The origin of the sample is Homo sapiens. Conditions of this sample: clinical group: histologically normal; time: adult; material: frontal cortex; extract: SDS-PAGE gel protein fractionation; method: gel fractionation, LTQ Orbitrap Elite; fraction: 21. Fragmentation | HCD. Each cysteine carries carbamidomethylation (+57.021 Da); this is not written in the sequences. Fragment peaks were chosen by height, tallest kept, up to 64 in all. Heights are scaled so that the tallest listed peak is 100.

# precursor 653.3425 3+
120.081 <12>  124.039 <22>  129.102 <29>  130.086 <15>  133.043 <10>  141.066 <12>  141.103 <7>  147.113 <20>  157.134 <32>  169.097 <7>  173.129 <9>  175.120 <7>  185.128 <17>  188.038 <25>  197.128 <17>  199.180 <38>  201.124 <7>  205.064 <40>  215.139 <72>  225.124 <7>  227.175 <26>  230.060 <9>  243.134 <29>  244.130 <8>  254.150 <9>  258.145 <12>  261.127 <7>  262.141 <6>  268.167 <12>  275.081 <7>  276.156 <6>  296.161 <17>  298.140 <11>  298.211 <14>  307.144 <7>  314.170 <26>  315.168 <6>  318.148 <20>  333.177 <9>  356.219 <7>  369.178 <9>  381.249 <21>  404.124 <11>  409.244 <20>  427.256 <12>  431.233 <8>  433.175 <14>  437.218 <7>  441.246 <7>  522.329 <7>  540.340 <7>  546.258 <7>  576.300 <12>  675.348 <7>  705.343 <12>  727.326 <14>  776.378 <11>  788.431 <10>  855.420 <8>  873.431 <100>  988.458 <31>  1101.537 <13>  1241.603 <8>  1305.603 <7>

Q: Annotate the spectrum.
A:
141.103,internal-PA-28
157.134,internal-LA-28
169.097,internal-PA
185.128,internal-LA
199.180,internal-IL-28
205.064,internal-GM[+15.9949]
215.139,a2
225.124,b2-18
227.175,internal-IL
243.134,b2
244.130,internal-KD
258.145,internal-EK
261.127,internal-M[+15.9949]L
296.161,b3-18
298.140,internal-PAE
298.211,internal-LAI
314.170,b3
315.168,y3-18
318.148,internal-LGM[+15.9949]
333.177,y3
409.244,b4-18
427.256,b4
431.233,internal-LLGM[+15.9949]
433.175,internal-GM[+15.9949]LD
437.218,y8(2+)
522.329,b5-18
540.340,b5
576.300,y5
705.343,y6
776.378,y7
855.420,y8-18
873.431,y8
988.458,y9
1101.537,y10
1241.603,y12-64
1305.603,y12

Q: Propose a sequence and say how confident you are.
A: ELAILLGM[+15.9949]LDPAEKDEKG
Confidence: confident